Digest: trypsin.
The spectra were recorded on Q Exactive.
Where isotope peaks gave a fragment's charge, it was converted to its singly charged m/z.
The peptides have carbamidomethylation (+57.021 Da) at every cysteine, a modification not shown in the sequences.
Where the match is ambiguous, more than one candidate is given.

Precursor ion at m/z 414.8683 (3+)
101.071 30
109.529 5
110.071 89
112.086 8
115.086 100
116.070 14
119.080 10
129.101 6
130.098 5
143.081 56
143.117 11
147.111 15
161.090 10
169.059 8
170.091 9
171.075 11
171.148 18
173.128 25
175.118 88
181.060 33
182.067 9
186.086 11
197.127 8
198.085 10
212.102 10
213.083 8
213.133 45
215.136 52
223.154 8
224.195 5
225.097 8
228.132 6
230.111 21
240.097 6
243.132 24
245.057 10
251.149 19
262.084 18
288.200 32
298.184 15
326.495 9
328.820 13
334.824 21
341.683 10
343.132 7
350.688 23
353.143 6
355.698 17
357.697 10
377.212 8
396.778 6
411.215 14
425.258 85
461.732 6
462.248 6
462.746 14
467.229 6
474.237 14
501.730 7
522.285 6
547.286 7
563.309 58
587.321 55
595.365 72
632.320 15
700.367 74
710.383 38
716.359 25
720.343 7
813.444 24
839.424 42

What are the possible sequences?
AANM(+15.99)EDGIHIR
Match probability: 0.99

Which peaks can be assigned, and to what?
110.07 is imm. H; 112.09 is imm. R-NH3; 115.09 is a2; 143.08 is b2; 175.12 is y1; 186.09 is internal-AN; 213.13 is y3++; 223.15 is internal-IH-CO; 240.10 is b3-NH3; 251.15 is internal-IH; 262.08 is internal-NM(+15.99); 288.20 is y2; 298.18 is y5++; 355.70 is y6++; 411.22 is y7-H2O++; 425.26 is y3; 595.37 is y5; 710.38 is y6; 839.42 is y7

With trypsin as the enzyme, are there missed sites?
Zero.

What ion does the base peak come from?
The ion a2 gives the peak at m/z 115.086; it corresponds to the first 2 residues (AA), charge 1+, minus CO.

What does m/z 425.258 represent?
The peak at m/z 425.258 is assigned to y3, which represents the last 3 residues (HIR), charge 1+.

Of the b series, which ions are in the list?
b2.